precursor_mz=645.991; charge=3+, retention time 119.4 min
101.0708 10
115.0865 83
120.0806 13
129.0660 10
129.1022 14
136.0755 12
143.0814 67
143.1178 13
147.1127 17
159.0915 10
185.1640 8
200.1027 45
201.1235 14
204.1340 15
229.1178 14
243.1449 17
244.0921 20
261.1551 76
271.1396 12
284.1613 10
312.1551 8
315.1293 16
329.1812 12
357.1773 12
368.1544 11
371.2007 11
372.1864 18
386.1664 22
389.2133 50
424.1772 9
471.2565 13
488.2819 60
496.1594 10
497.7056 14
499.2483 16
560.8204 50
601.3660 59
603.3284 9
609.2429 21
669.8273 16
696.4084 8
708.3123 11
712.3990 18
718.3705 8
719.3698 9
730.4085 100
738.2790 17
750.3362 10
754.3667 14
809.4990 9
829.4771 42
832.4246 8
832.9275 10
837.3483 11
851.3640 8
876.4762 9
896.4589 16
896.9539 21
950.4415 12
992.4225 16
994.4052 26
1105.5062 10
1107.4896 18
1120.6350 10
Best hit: AAGADIVGAEDLVEIVQGGK with an aluminium ion in place of three protons (+23.958 Da); the site is not settled (strong, 90%)
Observed mass: 1934.951 Da
Explained peaks:
101.0708  Imm-Q
115.0865  a(2)
129.0660  internal AG
129.1022  y(1)-H2O
143.0814  b(2)
147.1127  y(1)
200.1027  b(3)
201.1235  internal DI-CO
204.1340  y(2)
229.1178  internal DI
243.1449  y(3)-H2O
244.0921  internal GAD
261.1551  y(3)
271.1396  b(4)
315.1293  internal AGAD
357.1773  internal GADI
368.1544  b(5)-H2O
371.2007  y(4)-H2O
372.1864  y(4)-NH3
386.1664  b(5)
389.2133  y(4)
471.2565  y(5)-NH3
488.2819  y(5)
499.2483  b(6)
601.3660  y(6)
669.8273  y(13) 2+
712.3990  y(7)-H2O
730.4085  y(7)
829.4771  y(8)
994.4052  b(11)
1107.4896  b(12)

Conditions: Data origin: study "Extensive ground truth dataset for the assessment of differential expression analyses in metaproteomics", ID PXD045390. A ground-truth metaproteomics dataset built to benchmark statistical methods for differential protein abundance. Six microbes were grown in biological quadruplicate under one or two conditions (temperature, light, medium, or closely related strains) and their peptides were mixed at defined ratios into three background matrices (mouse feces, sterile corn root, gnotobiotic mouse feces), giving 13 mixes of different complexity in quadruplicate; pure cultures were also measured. Proteins were digested with trypsin. For these measurements the instrument was Orbitrap Exploris 480 and fragmentation was done by HCD.